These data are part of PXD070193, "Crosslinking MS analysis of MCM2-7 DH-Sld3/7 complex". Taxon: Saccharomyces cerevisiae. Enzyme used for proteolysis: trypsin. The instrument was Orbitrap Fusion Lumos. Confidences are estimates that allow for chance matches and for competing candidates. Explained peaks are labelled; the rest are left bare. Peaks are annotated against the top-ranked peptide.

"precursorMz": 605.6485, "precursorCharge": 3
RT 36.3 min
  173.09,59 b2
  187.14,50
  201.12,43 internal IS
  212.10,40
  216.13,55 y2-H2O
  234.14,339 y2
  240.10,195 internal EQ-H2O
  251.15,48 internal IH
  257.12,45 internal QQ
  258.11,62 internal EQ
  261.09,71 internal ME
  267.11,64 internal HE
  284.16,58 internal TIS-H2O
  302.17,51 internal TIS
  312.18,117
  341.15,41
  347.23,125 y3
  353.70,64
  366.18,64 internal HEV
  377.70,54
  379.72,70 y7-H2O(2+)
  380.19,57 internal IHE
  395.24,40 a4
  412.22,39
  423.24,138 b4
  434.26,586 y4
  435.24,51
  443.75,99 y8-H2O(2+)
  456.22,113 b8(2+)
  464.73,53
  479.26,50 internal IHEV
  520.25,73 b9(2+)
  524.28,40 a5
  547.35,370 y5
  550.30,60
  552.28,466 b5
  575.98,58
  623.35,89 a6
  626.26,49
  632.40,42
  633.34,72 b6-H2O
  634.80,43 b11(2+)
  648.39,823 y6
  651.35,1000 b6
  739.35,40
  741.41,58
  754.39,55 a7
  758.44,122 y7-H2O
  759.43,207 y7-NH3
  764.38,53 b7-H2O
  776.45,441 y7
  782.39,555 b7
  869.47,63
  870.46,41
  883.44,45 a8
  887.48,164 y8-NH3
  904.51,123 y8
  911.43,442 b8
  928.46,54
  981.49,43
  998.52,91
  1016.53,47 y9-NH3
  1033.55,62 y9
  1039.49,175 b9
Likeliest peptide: TAIHEVMEQQTISISK (confident, 99%)
Modified residues: none
Chemical formula: C77H131N21O27S
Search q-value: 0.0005
Source protein: DNA replication licensing factor MCM7 (MCM7, P38132)
Protein's organism: Saccharomyces cerevisiae
Order not shown by the fragments: T1-A2, I3-H4, S15-K16